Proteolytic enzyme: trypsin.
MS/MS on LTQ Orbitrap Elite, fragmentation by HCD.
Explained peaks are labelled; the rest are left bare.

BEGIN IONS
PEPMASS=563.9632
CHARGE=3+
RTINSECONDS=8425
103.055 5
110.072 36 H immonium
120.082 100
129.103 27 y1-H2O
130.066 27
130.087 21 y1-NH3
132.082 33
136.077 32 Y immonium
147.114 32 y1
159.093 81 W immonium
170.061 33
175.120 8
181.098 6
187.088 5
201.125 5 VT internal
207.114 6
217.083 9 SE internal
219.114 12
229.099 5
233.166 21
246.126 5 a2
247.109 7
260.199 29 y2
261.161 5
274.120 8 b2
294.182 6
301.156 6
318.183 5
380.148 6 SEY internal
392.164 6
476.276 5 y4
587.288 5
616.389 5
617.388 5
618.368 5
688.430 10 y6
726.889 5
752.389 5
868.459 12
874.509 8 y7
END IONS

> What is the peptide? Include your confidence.
1) WSEYLHWLVTDLK [99%]

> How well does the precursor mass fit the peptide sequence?
+6.8 ppm, based on a calculated m/z of 563.9594.

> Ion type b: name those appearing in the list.
b2.

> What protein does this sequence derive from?
Tfs1p (TFS1, Q5A1M1), residues 147 to 159.

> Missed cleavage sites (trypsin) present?
Missed cleavages: none.